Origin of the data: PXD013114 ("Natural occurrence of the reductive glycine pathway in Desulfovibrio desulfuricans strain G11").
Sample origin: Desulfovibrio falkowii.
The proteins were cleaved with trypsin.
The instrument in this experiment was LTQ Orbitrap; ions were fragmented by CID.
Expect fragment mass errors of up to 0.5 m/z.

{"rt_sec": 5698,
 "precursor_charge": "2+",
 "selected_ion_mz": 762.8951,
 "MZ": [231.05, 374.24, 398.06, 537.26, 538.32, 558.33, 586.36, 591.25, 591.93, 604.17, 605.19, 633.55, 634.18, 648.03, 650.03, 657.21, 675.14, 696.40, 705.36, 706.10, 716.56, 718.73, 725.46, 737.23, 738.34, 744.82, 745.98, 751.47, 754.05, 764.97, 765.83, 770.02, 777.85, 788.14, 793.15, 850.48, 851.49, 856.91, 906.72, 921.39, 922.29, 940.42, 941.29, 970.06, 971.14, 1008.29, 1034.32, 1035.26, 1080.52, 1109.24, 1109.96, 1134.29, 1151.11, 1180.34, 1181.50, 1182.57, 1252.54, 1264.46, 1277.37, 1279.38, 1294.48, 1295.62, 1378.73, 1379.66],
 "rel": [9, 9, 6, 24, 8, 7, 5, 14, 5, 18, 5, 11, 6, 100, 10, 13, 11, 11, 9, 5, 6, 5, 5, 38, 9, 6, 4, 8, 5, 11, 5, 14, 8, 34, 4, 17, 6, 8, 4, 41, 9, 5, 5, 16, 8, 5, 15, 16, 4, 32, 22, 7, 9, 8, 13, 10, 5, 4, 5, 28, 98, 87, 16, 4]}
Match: TGDAAGMALSIYQVK
Certainty: 0.90
Mods: none; Elemental formula: C66H109N17O22S; Calculated mass: 1523.7654 Da; Precursor mass error: +6.7 ppm; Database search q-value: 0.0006; Species: Desulfovibrio falkowii; Residues the ladder does not order: T1-A4, G6-M7
Assigned peaks: 374.24: y3, 398.06: b5-18, 537.26: y4, 538.32: y4 M+1, 604.17: b7, 605.19: b7 M+1, 650.03: y5, 657.21: b8-18, 675.14: b8, 737.23: y6, 738.34: y6 M+1, 788.14: b9, 850.48: y7, 851.49: y7 M+1, 921.39: y8, 922.29: y8 M+1, 1109.24: y10, 1180.34: y11, 1279.38: b13, 1378.73: b14, 1379.66: b14 M+1